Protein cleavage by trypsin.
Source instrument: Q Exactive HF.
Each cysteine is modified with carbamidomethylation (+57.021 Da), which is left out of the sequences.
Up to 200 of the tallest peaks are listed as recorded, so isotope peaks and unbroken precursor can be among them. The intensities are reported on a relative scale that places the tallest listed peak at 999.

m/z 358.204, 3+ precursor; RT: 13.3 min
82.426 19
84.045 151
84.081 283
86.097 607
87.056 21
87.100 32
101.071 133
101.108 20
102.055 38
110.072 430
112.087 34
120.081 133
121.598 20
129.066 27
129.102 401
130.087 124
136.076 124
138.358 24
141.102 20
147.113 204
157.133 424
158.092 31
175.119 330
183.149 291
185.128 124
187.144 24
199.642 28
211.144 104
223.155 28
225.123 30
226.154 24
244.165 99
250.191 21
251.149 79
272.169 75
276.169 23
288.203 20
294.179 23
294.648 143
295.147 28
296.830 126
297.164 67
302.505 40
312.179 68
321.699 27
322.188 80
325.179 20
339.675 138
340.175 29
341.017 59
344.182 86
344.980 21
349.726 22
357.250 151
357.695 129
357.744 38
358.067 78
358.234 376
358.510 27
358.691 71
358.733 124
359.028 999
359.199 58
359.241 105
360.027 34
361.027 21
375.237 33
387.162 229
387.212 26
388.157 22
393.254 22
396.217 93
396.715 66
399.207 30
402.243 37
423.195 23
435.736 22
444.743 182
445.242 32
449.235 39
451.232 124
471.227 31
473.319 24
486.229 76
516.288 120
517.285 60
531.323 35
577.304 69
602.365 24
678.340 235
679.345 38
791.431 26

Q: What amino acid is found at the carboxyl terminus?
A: R = arginine.

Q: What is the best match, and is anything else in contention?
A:
* ALPITQHHR (99%)

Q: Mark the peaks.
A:
175.119 y1 +R
312.179 y2 +H
449.235 y3 +H
225.123 y3++
577.304 y4 +Q
678.340 y5 +T
339.675 y5++
791.431 y6 +I
396.217 y6++
444.743 y7++ +P
296.830 y7+++
185.128 b2 +AL
158.092 y1-NH3
387.212 y6-H2O++
435.736 y7-H2O++
157.133 a2
183.149 internal-LP-CO
211.144 internal-LP
84.045 imm(Q-NH3)
86.097 imm(L/I)
101.071 imm(Q)
110.072 imm(H)
112.087 imm(R-NH3)
87.100 imm(L/I) M+1
297.164 y7+++ M+1
340.175 y5++ M+1
445.242 y7++ M+1
679.345 y5 M+1